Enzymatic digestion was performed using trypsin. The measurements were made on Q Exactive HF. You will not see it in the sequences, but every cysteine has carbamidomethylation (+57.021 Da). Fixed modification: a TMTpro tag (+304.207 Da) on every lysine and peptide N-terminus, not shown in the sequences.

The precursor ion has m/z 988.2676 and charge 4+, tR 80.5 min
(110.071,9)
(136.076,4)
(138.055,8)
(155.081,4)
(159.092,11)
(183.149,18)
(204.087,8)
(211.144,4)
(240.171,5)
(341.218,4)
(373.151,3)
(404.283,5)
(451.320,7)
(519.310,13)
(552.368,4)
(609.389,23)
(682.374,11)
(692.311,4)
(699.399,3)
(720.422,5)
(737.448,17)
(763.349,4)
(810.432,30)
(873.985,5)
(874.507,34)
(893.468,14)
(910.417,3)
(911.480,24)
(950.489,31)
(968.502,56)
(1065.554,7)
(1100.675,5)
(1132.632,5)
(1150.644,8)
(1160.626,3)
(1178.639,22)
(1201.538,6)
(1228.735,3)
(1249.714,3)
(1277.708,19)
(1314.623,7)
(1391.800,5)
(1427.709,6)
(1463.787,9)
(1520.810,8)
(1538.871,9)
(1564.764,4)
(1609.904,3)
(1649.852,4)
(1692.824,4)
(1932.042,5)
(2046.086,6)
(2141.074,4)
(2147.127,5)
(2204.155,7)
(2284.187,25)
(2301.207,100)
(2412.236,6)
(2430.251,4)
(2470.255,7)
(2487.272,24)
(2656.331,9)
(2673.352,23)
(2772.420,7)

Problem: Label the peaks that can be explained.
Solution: 451.320 is y1 +K; 552.368 is y2 +T; 609.389 is y3 +G; 737.448 is y4 +Q; 874.507 is y5 +H; 1100.675 is y7 +LI; 1228.735 is y8 +Q; 1391.800 is y9 +Y; 1538.871 is y10 +F; 1609.904 is y11 +A; 873.985 is y12(2+) +H; 1932.042 is y14 +GQ; 2046.086 is y15 +N; 2147.127 is y16 +T; 2204.155 is y17 +G; 2301.207 is y18 +P; 2430.251 is y19 +E; 2487.272 is y20 +G; 2673.352 is y21 +W; 2772.420 is y22 +V; 404.283 is b1 +V; 519.310 is b2 +D; 682.374 is b3 +Y; 810.432 is b4 +Q; 911.480 is b5 +T; 968.502 is b6 +G; 1065.554 is b7 +P; 1178.639 is b8 +I; 1277.708 is b9 +V; 1463.787 is b10 +W; 1520.810 is b11 +G; 1649.852 is b12 +E; 720.422 is y4-NH3; 2284.187 is y18-NH3; 2470.255 is y20-NH3; 2656.331 is y21-NH3; 893.468 is b5-H2O; 950.489 is b6-H2O; 1160.626 is b8-H2O; 1150.644 is a8; 1249.714 is a9; 155.081 is internal GP; 183.149 is internal PI-CO; 211.144 is internal PI; 373.151 is internal WGE; 110.071 is immonium H; 136.076 is immonium Y; 159.092 is immonium W

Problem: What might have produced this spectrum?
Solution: {"VDYQTGPIVWGEPGTNGQHAFYQLIHQGTK": "99%"}

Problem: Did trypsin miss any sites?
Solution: There are none.